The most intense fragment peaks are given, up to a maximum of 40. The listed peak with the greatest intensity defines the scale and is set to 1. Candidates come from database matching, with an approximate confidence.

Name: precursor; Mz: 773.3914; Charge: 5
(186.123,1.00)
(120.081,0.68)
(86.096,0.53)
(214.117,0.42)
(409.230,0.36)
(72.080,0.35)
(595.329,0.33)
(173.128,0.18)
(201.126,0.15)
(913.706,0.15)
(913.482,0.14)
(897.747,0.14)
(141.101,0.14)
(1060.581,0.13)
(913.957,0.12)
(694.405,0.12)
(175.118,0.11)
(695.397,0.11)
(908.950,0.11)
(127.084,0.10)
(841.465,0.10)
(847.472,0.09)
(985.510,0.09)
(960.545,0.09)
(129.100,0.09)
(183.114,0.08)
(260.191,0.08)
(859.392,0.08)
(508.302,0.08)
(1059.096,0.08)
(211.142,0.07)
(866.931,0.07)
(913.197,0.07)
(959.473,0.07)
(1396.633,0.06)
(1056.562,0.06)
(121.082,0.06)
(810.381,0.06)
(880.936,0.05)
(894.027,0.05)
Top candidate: NVPIKFDVFINDEDDALTGPDKSEFAGSFVSVPHR
Confidence: fairly high, 90%
PTMs: none
Elemental formula: C174H260N44O56
Theoretical neutral mass: 3861.8850 Da
Precursor error: +9.2 ppm
Explained intensity: 69%
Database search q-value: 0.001
Protein match: Polyphenol oxidase (L484_012131, W9RDC2)
Measured neutral mass: 3861.921 Da
Order not fixed by the main ion series: N1-V2, P3-F9, I10-N11, D12-L17, G19-F25, G27-S28, P33-H34
Fragment assignments: 175.118 y(1); 409.230 y(3); 508.302 y(4); 595.329 y(5); 694.405 y(6); 841.465 y(7); 985.510 y(9); 1056.562 y(10); 908.950 y(17)(2+); 959.473 y(18)(2+); 859.392 y(24)(3+); 214.117 b(2); 1060.581 b(9); 186.123 a(2); 211.142 int. PI; 72.080 Imm-V; 86.096 Imm-L/I; 120.081 Imm-F; 121.082 Imm-F M+1

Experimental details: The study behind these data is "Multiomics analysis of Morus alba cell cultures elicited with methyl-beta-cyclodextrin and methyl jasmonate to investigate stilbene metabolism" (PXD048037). Organism of origin: Morus alba. Sample details: material: suspension culture cells; extract: total protein, phenol extraction, tryptic digest. Proteolysis was carried out with trypsin. Spectra from 6550 iFunnel Q-TOF LC/MS, fragmentation method CID.